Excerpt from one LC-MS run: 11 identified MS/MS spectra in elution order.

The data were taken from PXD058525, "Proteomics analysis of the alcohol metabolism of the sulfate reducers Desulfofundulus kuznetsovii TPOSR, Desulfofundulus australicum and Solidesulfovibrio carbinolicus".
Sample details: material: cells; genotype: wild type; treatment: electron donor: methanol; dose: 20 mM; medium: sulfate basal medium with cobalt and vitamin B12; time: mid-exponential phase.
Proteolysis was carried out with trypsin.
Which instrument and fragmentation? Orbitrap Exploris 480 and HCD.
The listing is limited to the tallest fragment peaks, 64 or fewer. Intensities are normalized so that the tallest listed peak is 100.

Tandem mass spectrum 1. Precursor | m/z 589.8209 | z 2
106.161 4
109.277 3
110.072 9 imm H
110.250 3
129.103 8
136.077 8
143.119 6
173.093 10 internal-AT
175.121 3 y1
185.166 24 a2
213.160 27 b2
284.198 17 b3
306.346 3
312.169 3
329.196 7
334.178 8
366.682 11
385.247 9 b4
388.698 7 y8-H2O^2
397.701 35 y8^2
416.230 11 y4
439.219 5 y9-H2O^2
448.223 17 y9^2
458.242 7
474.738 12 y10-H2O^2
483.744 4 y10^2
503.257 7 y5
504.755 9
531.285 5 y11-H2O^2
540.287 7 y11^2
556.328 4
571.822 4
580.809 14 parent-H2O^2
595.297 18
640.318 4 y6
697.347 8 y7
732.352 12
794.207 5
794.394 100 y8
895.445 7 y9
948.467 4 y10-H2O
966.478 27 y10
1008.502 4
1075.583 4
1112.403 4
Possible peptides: {"VLATPGHSPGSR": "99%"}

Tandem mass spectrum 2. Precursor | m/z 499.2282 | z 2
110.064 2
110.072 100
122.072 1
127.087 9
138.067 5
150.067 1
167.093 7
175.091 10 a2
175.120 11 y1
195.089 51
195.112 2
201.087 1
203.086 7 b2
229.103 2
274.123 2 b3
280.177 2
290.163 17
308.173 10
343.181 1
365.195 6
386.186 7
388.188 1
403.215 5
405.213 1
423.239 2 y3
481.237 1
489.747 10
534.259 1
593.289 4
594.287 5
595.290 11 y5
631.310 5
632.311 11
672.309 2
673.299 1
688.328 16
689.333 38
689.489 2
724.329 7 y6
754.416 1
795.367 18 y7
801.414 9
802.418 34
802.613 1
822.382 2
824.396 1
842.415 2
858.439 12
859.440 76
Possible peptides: {"AMAEGDFTR": "90%"}

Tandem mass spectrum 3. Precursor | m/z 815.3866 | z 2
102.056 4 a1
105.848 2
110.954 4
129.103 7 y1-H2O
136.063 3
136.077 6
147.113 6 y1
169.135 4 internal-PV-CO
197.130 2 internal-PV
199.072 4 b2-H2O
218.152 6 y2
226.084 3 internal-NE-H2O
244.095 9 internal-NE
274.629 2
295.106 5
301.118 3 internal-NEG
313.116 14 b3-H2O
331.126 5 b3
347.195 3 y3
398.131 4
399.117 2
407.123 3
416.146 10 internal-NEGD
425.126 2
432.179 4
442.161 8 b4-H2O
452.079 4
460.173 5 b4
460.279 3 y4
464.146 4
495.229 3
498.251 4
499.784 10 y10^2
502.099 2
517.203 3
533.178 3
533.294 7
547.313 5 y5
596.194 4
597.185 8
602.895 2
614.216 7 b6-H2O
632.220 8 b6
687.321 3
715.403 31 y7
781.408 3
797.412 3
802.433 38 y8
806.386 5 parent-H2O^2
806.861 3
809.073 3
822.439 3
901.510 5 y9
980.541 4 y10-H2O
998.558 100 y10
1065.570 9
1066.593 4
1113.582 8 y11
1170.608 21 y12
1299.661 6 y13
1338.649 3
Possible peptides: {"ESNEGDPVSPASLEAK": "99%"}

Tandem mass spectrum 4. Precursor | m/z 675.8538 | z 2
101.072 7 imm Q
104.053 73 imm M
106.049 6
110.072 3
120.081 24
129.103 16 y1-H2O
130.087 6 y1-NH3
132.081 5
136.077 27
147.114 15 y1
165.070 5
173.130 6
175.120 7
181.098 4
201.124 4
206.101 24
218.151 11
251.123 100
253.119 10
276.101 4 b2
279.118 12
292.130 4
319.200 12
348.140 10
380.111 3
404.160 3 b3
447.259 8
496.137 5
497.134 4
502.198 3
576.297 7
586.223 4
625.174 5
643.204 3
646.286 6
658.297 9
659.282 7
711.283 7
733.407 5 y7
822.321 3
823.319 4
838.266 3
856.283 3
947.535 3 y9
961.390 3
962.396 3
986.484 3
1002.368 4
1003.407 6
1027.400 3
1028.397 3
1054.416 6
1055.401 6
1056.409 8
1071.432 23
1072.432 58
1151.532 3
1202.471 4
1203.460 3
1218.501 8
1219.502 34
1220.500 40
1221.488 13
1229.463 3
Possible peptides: {"M(+15.99)QQTISTVADIK": "90%"}

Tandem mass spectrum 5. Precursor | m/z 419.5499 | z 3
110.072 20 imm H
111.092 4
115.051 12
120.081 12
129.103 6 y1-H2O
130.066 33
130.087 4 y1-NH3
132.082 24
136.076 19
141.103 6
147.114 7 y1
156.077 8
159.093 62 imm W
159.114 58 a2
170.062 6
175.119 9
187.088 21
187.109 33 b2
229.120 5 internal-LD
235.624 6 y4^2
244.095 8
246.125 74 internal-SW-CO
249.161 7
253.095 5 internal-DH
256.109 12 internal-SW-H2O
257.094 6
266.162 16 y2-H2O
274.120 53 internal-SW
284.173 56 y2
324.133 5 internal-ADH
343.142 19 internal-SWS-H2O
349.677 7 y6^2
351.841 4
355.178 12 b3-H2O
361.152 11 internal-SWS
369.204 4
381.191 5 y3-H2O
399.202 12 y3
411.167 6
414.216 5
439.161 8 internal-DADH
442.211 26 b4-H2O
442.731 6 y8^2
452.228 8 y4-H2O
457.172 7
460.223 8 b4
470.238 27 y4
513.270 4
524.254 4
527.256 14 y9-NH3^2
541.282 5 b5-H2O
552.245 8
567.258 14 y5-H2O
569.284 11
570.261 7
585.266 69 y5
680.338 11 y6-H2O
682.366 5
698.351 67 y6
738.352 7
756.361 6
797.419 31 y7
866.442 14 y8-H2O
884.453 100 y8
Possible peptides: {"VSWSVLDADHK": "99%"}

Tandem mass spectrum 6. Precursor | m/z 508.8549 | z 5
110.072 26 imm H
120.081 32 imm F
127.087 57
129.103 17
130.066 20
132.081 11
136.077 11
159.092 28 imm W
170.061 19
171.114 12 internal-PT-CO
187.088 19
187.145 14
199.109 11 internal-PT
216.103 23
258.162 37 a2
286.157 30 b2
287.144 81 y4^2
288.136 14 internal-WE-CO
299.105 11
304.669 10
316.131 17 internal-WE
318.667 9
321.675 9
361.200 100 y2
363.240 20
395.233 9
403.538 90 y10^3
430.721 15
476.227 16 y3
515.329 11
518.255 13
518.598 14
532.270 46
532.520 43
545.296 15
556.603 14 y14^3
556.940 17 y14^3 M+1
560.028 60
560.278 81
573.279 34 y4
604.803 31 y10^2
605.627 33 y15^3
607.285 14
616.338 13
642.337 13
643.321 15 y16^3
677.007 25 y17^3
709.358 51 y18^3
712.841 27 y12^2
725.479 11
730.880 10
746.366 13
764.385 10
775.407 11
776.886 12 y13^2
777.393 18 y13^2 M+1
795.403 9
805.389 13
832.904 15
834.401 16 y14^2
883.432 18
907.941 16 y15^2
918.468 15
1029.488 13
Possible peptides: {"VWEPTLFDKTDSRPTGHPDWR": "98%"}

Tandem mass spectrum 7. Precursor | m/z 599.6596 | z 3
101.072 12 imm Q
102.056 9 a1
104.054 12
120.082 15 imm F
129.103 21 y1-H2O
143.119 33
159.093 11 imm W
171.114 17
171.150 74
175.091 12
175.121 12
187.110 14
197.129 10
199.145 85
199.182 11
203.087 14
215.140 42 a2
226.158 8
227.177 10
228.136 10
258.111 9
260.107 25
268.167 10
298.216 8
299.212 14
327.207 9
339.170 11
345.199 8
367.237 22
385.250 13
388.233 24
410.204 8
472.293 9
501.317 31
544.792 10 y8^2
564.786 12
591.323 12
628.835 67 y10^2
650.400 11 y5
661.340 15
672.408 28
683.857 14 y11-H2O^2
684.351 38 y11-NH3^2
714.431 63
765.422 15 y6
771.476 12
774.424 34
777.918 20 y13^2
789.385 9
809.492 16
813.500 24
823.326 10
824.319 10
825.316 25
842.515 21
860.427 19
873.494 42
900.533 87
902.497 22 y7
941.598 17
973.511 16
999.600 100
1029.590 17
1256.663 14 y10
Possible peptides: {"EIGLQPAWHDFSIRK": "90%"}
Apparently also in the isolation window: VVVSVNVIGGVR (2+, m/z 599.37): 175.12 is y1 | 199.15 is b2 | 298.22 is b3 | 385.25 is b4 | 388.23 is y4 | 501.32 is y5 | 714.43 is y7 | 813.50 is y8 | 900.53 is y9 | 999.60 is y10

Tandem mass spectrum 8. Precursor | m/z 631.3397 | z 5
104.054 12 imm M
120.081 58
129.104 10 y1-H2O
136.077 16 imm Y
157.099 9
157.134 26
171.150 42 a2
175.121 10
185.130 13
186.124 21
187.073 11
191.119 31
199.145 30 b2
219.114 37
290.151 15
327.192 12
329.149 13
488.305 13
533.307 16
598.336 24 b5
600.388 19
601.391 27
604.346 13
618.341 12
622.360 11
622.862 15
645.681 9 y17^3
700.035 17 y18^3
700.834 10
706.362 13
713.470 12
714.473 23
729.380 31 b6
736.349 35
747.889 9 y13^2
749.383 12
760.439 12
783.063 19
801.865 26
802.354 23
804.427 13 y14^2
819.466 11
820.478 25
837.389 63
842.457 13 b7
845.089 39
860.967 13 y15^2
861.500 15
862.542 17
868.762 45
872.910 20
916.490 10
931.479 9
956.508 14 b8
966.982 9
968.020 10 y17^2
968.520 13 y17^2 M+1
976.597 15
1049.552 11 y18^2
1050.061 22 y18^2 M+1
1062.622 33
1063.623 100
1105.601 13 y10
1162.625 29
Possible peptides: {"VVRQDMLNVYDVLLHDHVVMMKDAALK": "90%"}

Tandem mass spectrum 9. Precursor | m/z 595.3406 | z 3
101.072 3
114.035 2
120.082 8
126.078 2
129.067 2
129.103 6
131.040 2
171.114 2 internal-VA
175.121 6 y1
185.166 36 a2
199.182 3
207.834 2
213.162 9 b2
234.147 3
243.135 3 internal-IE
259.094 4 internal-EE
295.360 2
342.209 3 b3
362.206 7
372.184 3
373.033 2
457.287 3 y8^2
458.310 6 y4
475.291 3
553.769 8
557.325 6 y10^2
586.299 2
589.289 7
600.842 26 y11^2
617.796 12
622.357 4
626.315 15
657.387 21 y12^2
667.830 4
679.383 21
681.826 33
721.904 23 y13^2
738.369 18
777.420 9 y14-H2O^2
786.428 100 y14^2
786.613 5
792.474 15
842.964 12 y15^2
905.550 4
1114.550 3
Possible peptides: {"VIEELSAEAIRDLVAR": "99%"}
Apparently also in the isolation window: KQADGAPHTAEAGQLILGFLGASK (4+, m/z 595.83): 234.15 is y2 | 362.21 is y4 | 475.29 is y5 | 622.36 is y6 | 679.38 is y7 | 905.55 is y9

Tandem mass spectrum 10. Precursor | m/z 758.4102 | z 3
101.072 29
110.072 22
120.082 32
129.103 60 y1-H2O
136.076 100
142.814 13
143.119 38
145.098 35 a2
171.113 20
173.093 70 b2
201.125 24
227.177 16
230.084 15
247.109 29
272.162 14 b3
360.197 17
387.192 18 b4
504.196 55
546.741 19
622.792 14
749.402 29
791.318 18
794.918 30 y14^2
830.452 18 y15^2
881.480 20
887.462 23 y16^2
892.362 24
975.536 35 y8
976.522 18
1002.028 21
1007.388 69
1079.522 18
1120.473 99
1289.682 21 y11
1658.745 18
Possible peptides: {"TAVDLNAAVENTVTVAKNEWK": "90%"}

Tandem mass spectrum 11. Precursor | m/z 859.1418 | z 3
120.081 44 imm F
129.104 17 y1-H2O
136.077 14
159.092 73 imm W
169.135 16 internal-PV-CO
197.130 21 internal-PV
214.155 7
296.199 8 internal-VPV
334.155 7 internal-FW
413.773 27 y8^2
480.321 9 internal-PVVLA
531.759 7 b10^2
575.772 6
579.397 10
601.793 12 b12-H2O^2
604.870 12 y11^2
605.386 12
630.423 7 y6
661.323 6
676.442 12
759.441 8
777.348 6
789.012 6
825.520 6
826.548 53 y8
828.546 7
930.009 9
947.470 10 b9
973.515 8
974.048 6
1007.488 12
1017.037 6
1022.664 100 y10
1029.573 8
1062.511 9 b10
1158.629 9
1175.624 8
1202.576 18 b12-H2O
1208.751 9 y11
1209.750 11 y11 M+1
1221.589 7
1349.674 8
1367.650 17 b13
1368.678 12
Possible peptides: {"SSVEKMTLADGTFWPVPVVLAVTK": "90%"}